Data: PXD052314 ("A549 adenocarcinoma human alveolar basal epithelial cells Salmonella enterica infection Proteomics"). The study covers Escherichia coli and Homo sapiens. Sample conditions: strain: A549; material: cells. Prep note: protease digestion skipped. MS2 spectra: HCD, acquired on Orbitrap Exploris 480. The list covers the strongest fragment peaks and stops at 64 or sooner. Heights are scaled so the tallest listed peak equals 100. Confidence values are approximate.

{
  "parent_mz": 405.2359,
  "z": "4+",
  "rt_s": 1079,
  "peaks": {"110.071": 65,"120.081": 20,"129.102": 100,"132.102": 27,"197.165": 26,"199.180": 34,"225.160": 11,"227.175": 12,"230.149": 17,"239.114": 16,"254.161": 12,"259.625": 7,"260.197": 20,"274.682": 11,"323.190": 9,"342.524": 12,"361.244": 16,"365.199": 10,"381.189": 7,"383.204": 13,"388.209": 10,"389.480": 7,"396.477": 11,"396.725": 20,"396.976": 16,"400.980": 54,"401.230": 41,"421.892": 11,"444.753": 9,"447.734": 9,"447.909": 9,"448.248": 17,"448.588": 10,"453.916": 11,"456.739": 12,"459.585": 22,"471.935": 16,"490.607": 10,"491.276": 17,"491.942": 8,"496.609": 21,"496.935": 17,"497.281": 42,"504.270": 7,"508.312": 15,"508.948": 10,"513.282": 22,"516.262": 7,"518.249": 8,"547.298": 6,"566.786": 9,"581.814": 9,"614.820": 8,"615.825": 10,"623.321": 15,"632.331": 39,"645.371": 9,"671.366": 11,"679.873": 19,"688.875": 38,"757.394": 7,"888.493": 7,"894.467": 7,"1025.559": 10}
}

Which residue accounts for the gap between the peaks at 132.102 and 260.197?
Spacing 128.095 -> lysine (K), residue mass 128.095.

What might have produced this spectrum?
KLLTHHKDHFTKL
Conf.: 99%

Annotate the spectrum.
| m/z | ion |
|---|---|
| 110.071 | immonium H |
| 400.980 | prec-NH3++++ |
| 497.281 | y12+++ |
| 401.230 | prec-NH3++++ isotope |
| 632.331 | y10++ |
| 688.875 | y11++ |
| 199.180 | LL-CO internal |
| 132.102 | y1 |
| 459.585 | y11+++ |
| 513.282 | y8++ |
| 120.081 | immonium F |
| 260.197 | y2 |
| 679.873 | b11++ |
| 230.149 | TK internal |
| 239.114 | TH internal |
| 361.244 | y3 |
| 623.321 | y10-H2O++ |
| 508.312 | y4 |
| 342.524 | y8+++ |
| 227.175 | LL internal |
| 225.160 | b2-NH3 |
| 671.366 | b11-NH3++ |
| 421.892 | y10+++ |
| 388.209 | y9+++ |
| 1025.559 | y8 |
| 581.814 | y9++ |
| 645.371 | y5 |
| 323.190 | y5++ |
| 444.753 | y7++ |
| 518.249 | HHKD internal |
| 504.270 | y8-H2O++ |
| 888.493 | y7 |
| 381.189 | HKD internal |
| 547.298 | b9-NH3++ |

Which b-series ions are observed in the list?
b11.

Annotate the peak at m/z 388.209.
The peak at m/z 388.209 belongs to y9+++, i.e. the last 9 residues (HHKDHFTKL), charge 3+.

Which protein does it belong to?
T-complex protein 1 subunit beta (CCT2, P78371, Homo sapiens), residues 170 to 182.